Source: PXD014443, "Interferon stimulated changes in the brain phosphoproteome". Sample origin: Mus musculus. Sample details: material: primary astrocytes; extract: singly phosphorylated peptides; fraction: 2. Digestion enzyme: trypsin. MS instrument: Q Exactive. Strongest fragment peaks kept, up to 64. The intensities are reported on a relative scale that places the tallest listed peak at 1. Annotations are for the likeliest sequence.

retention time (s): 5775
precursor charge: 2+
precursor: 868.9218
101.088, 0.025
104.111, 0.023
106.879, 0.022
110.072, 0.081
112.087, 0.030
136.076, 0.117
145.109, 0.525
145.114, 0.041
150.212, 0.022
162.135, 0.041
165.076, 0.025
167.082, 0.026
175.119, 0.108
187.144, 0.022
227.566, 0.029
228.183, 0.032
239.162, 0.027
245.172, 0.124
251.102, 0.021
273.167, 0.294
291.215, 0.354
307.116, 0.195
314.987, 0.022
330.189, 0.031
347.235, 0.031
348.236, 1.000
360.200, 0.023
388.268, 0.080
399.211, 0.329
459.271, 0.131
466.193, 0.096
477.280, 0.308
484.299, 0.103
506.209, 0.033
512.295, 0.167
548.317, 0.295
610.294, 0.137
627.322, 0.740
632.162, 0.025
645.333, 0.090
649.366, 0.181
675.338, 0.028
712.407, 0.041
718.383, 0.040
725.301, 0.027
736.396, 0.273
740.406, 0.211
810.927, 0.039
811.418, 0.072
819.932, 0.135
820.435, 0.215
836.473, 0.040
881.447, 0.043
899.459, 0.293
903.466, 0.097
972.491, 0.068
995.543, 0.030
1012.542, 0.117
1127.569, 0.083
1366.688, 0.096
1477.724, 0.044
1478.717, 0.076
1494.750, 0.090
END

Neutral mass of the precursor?
Computed: 1735.829 Da. Method: (m/z − 1.00728) × 2.

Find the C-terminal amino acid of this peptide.
K (lysine).

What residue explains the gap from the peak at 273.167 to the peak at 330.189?
Peak-to-peak difference 57.022; matches glycine (G), residue mass 57.021.

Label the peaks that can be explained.
291.215	y1
348.236	y2
477.280	y3
548.317	y4
649.366	y5
736.396	y6
899.459	y7
1012.542	y8
1127.569	y9
273.167	b1
330.189	b2
725.301	b5
459.271	y3-H2O
718.383	y6-H2O
881.447	y7-H2O
1366.688	y12-H3PO4
399.211	b3-H3PO4
512.295	b4-H3PO4
627.322	b5-H3PO4
740.406	b6-H3PO4
903.466	b7-H3PO4
245.172	a1
819.932	prec-H3PO4 2+
251.102	internal-YS
136.076	imm Y
145.109	whole tag
820.435	prec-H3PO4 2+ M+1

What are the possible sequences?
[iTRAQ4plex]-QGS[Phospho]LDIYSTAEGK[iTRAQ4plex] (confidence 99%)

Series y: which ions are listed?
y1, y2, y3, y4, y5, y6, y7, y8 and y9.

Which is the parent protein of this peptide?
SHC-transforming protein 3 (Shc3, Q61120), residues 280 to 292.

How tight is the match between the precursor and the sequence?
The computed m/z is 868.9209; the error is therefore +1.0 ppm.